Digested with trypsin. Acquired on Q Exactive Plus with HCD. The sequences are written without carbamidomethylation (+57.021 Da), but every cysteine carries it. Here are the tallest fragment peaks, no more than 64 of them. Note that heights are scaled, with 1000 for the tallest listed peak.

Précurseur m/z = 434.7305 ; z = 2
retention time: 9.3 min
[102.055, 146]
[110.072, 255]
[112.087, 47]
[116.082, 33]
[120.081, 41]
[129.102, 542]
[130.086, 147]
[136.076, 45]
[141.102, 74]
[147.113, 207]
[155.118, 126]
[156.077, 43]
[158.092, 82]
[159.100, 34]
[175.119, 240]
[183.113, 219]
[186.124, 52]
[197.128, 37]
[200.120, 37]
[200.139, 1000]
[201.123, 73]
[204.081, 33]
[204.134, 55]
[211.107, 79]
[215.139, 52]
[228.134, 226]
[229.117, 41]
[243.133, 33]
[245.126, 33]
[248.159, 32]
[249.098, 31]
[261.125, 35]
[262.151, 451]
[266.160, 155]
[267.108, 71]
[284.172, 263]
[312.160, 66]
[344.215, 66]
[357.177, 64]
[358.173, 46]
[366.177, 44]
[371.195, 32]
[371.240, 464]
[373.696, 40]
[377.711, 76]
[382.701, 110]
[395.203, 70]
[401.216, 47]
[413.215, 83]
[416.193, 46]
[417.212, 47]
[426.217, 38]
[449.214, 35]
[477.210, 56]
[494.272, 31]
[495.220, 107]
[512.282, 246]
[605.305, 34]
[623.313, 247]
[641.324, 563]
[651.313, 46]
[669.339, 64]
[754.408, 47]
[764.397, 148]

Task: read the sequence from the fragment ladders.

The precursor at m/z 434.7305 with charge 2+ has a neutral mass of 867.446 Da.

Series: y; read from: C-terminus; start: water plus a proton (19.018):
y1 147.113: +128.095 = K
y2 284.172: +137.059 = H
y3 413.215: +129.043 = E
y4 512.282: +99.067 = V
y5 641.324: +129.042 = E
y6 754.408: +113.084 = L/I
Mass difference, last y ion to MH+: 114.05 = N

The b series goes from the N-terminus, and its starting value is a proton (1.007):
b2 228.134: +227.127 = possibly A + R, or L/I + N, or Q + V
b3 357.177: +129.043 = E

Matched peptide: NLEVEHK. Calculated mass: 867.445 Da. The mass differences alone cannot distinguish L from I.

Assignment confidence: high
Matched peaks: 102.055 (imm E), 110.072 (imm H), 129.102 (y1-H2O), 130.086 (y1-NH3), 147.113 (y1), 200.139 (a2), 201.123 (int EV-CO), 211.107 (b2-NH3), 215.139 (int LE-CO), 228.134 (b2), 229.117 (int EV), 243.133 (int LE), 249.098 (int EH-H2O), 266.160 (y2-H2O), 267.108 (int EH), 284.172 (y2), 312.160 (y5-H2O^2), 357.177 (b3), 366.177 (int VEH), 377.711 (y6^2), 395.203 (y3-H2O), 413.215 (y3), 426.217 (precursor-NH3^2), 494.272 (y4-H2O), 495.220 (int EVEH), 512.282 (y4), 623.313 (y5-H2O), 641.324 (y5), 754.408 (y6)